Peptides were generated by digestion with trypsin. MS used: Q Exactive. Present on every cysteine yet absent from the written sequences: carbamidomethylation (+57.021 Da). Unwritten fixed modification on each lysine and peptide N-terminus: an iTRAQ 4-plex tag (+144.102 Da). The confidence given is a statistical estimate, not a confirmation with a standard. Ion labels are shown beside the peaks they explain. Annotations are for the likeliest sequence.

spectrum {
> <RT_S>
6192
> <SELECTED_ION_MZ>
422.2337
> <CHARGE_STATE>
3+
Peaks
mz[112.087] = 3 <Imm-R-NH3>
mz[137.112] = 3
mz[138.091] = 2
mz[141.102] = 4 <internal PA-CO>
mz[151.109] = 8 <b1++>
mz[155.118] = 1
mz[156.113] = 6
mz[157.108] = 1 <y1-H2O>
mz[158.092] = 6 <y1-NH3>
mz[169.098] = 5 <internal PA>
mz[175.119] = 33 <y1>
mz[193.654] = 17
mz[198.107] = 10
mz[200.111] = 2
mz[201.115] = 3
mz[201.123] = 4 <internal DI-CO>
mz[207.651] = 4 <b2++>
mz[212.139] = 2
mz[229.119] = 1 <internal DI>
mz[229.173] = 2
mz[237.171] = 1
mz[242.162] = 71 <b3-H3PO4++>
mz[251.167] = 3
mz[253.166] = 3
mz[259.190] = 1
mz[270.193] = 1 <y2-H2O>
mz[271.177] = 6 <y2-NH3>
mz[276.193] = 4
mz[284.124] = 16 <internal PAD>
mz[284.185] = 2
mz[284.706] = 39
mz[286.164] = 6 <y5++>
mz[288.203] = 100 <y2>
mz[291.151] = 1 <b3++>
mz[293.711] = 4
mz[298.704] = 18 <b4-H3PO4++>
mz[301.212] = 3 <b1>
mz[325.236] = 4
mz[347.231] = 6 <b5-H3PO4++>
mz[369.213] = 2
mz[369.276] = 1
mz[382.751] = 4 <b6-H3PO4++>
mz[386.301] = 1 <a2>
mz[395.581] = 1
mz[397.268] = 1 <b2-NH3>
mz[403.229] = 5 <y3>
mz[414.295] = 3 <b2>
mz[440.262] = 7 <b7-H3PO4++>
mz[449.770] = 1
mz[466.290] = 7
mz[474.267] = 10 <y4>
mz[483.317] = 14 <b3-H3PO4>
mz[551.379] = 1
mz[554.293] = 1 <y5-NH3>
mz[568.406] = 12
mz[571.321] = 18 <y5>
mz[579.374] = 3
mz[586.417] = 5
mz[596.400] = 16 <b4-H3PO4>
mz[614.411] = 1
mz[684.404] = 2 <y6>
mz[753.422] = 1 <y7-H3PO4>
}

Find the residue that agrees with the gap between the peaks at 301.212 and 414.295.
The gap equals 113.083 and corresponds to leucine or isoleucine (L/I), which has a residue mass of 113.084.

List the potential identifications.
RLS(ph)LPADIR
Certainty: very strong

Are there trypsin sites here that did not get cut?
n = 1; after R1.